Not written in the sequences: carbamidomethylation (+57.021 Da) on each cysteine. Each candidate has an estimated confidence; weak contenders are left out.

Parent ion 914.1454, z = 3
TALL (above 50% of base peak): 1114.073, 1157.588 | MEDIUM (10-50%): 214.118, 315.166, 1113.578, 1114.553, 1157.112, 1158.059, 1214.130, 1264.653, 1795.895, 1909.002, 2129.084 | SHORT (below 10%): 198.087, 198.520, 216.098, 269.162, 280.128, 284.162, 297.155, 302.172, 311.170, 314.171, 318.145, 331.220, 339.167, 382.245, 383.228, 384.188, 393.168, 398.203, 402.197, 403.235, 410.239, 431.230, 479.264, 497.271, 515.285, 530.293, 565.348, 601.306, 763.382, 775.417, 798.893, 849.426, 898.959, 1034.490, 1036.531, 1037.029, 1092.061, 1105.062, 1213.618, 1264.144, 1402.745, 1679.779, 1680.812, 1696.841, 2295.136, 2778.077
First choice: VNTLSPGYIVTAMTAGLFEAFPERR - probable, 90%
Matched intensity: 38%
Cleavages seen: 10 of 24
Source protein: Uncharacterized protein (SMACR_04992, A0A8S8ZZE8)
Protein's organism: Sordaria macrospora
Peaks accounted for:
* 214.118 = b2
* 284.162 = internal-TLS-H2O
* 297.155 = b3-H2O
* 302.172 = internal-TLS
* 315.166 = b3
* 318.145 = internal-PGY
* 331.220 = y2
* 410.239 = b4-H2O
* 431.230 = internal-PGYI
* 497.271 = b5-H2O
* 515.285 = b5
* 530.293 = internal-PGYIV
* 775.417 = y6
* 1034.490 = y8-NH3
* 1036.531 = y18(2+)
* 1105.062 = y20-NH3(2+)
* 1113.578 = y20(2+)
* 1213.618 = y22(2+)
* 1264.144 = y23(2+)
* 1696.841 = y15
* 1795.895 = y16
* 1909.002 = y17
* 2129.084 = y19
* 2295.136 = y21-H2O

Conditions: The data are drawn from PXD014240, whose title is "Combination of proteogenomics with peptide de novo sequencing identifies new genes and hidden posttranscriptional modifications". The specimen is from Sordaria macrospora. The sample: strain: R19027 (wild type); genotype: wild type; genome: PRJNA391581; material: mycelium; time: 7 days; medium: BMM liquid medium; method: trypsin digestion, pH 8. Digestion protease: trypsin.